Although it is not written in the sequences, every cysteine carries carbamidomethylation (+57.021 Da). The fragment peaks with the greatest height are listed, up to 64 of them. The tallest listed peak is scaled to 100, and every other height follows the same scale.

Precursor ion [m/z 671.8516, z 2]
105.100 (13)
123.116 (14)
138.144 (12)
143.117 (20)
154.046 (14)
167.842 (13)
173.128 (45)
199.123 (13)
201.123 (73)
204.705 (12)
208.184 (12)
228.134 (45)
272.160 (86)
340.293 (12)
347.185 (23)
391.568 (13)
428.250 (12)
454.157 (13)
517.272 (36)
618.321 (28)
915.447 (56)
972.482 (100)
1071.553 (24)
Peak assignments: 517.27 is y5, 618.32 is y6 +T, 915.45 is y9 +PAE, 972.48 is y10 +G, 201.12 is b2 +SL, 272.16 is b3 +A, 428.25 is b5 +VG, 173.13 is a2, 228.13 is internal AVG
Assignment: SLAVGPAETPGTSR [good]
Chemical formula: C56H95N17O21; Theoretical neutral mass: 1341.6888 Da; Intensity explained: 70%; Cleavages seen: 6 of 13; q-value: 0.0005; Protein: ACT domain-containing protein (LOC112275206, A0A2K1IM05); Position in protein: 348-361; Organism: Physcomitrium patens; Observed mass: 1341.689 Da; Termini: one end was not made by the enzyme; Stretches of unproven order: S1-L2, P6-E8, P10-R14

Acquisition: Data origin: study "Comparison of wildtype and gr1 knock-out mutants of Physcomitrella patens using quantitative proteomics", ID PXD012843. The sample was sourced from Physcomitrium patens. Experimental condition: material: protonema; treatment: high light; time: 1 h; mixed genotypes: wild type background (plastid roGFP2 sensor line) and gr1 knockout. Proteins were cut into peptides with trypsin. For these measurements the instrument was Q Exactive and fragmentation was done by HCD.